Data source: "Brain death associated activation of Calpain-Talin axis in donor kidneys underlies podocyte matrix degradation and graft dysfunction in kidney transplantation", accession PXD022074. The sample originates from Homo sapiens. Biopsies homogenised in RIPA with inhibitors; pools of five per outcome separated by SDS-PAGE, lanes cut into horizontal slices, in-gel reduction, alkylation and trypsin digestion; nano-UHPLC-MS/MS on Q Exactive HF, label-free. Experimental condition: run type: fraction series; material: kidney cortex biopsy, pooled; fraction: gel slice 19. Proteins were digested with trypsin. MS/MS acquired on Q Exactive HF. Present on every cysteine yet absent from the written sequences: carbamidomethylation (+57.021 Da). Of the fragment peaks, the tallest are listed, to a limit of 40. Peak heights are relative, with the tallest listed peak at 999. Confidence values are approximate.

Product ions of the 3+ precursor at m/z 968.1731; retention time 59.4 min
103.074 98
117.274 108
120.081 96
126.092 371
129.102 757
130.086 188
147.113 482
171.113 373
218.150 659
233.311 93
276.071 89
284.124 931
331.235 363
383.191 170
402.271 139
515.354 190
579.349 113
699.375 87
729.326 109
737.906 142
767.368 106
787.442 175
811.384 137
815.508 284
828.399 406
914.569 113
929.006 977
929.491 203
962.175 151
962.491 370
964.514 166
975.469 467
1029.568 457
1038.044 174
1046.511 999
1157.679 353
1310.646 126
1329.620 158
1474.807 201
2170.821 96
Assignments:
ion	m/z
y1	147.113
y2	218.150
y3	331.235
y4	402.271
y5	515.354
y8	815.508
y9	914.569
y11	1157.679
y11^2	579.349
y14	1474.807
y14^2	737.906
y15^2	787.442
y18^2	929.006
y19^2	964.514
y20^2	1038.044
b1	171.113
b6	729.326
b7	828.399
b8	975.469
b9	1046.511
b12	1329.620
y1-H2O	129.102
y1-NH3	130.086
b7-NH3	811.384
prec-H2O^3	962.175
prec-NH3^3	962.491
PAD internal	284.124
PADV internal	383.191
imm F	120.081
Leading candidate: [Acetyl]-KLGNNCVFAPADVTSEKDVQTALALAK (0.85) / something else (0.15)
Molecular formula: C126H208N34O42S
Share of listed intensity explained: 84%
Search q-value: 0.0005
Protein: 3-hydroxyacyl-CoA dehydrogenase type-2 (HSD17B10, Q99714)
Residues: 53-79
Taxon: Homo sapiens
Order not shown by the fragments: L2-C6, P10-D12, T14-E16, K17-D18, Q20-A22